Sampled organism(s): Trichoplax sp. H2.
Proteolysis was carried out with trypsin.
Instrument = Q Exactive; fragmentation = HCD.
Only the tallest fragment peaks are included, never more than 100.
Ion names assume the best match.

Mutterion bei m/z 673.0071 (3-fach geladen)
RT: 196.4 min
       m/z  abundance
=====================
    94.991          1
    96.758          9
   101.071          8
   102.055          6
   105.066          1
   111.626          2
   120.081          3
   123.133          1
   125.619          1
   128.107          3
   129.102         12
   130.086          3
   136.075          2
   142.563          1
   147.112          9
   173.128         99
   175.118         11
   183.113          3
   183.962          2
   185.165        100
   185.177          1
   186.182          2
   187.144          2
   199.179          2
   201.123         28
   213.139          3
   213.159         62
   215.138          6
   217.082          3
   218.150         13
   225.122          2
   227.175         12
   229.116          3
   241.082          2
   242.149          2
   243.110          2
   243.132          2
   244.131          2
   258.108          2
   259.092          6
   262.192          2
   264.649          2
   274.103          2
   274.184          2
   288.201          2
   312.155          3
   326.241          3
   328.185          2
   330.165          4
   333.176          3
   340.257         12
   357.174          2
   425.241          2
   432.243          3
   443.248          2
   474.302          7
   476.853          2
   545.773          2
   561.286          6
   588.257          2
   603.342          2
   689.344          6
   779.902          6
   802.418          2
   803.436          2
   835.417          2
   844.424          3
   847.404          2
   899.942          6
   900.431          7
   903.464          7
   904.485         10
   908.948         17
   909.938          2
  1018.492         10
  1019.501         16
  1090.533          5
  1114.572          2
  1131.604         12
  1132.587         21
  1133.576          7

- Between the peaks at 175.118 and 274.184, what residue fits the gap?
  Observed difference: 99.066. Matching residue: valine (V). Residue mass: 99.068.

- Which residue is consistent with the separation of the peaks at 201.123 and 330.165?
  The two peaks differ by 129.042; this matches glutamate (E), residue mass 129.043.

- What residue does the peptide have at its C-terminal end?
  It is arginine (R).

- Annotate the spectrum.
  y1+ +R at 175.118, y2+ +V at 274.184, y4+ +SL at 474.302, y5+ +E at 603.342, y7+ +ED at 847.404, y9+ +DK at 1090.533, y9++ at 545.773, y13++ at 779.902, y14++ +E at 844.424, y15++ +E at 908.948, b2+ +SI at 201.123, b3+ +E at 330.165, y14-H2O++ at 835.417, y15-H2O++ at 899.942, y15-NH3++ at 900.431, b2-H2O+ at 183.113, b3-H2O+ at 312.155, a2+ at 173.128, Imm-Q at 101.071, Imm-E at 102.055

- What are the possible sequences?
  * SIEEIQNLDKEDESLVR [near certain, 99%]
Looks chimeric with: IVIDTLQEVDAK (2+, m/z 672.37): y1+ at 147.112, b2+ at 213.159, y2+ at 218.150, b3+ at 326.241, y3+ at 333.176, y4+ at 432.243, y5+ at 561.286, y6+ at 689.344